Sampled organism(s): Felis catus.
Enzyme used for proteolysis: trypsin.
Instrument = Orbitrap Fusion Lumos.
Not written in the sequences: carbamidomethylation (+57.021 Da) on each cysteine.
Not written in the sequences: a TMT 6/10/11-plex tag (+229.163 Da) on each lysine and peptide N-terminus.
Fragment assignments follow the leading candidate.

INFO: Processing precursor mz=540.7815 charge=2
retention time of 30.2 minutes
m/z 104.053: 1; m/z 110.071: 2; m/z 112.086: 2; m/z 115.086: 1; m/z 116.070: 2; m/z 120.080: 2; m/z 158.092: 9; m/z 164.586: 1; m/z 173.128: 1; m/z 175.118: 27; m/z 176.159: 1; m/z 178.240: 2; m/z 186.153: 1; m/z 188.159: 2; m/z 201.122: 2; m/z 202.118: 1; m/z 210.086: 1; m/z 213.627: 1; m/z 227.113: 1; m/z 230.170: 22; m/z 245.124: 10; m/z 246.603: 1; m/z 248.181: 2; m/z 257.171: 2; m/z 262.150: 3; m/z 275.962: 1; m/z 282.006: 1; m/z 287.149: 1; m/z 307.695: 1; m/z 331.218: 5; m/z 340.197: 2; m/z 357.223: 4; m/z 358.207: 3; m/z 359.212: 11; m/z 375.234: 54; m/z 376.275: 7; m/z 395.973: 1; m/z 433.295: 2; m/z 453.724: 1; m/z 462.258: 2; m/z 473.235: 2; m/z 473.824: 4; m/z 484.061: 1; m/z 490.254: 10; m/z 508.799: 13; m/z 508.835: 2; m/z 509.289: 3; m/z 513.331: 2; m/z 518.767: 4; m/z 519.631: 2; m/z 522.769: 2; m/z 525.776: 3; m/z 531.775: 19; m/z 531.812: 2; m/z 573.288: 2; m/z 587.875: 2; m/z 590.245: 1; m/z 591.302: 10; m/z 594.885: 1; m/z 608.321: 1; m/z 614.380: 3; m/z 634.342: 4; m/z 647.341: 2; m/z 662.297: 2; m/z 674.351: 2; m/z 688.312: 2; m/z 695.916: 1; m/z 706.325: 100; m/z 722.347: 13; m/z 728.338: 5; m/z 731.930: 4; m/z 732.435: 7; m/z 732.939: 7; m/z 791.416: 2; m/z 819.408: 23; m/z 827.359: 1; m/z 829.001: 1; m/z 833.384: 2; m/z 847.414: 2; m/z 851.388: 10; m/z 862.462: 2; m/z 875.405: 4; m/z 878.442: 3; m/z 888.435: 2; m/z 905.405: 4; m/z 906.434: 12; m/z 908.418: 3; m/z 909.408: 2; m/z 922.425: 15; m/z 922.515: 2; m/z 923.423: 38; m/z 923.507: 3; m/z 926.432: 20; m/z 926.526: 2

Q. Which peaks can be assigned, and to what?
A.
| m/z | ion |
|---|---|
| 175.118 | y(1) |
| 262.150 | y(2) |
| 375.234 | y(3) |
| 722.347 | y(6) |
| 359.212 | b(1) |
| 490.254 | b(2) |
| 591.302 | b(3) |
| 706.325 | b(4) |
| 819.408 | b(5) |
| 906.434 | b(6) |
| 158.092 | y(1)-NH3 |
| 245.124 | y(2)-NH3 |
| 357.223 | y(3)-H2O |
| 358.207 | y(3)-NH3 |
| 473.235 | y(4)-NH3 |
| 287.149 | y(5)-H2O++ |
| 573.288 | b(3)-H2O |
| 688.312 | b(4)-H2O |
| 888.435 | b(6)-H2O |
| 331.218 | a(1) |
| 462.258 | a(2) |
| 791.416 | a(5) |
| 878.442 | a(6) |
| 531.775 | prec-H2O++ |
| 173.128 | LS-CO internal |
| 201.122 | LS internal |
| 104.053 | imm M |
| 112.086 | imm R-NH3 |
| 230.170 | intact tag |

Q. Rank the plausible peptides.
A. EMTDLSR [0.99]

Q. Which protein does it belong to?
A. medium-chain acyl-CoA ligase (ACSM1, A0ABI7Z394), residues 90 to 96.